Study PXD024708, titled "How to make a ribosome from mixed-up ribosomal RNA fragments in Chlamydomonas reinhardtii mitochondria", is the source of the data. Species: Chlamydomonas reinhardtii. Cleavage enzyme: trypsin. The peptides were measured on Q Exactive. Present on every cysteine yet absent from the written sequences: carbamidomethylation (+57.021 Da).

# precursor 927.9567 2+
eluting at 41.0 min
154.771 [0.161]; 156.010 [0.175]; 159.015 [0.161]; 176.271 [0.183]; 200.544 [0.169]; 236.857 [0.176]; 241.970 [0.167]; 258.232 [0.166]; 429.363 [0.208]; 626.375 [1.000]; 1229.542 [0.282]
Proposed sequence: SNKDDGAAAAAAADPTRPR (confidence 60%)
Measured neutral mass: 1853.899 Da
Fragment matches: 626.375 y5; 1229.542 b14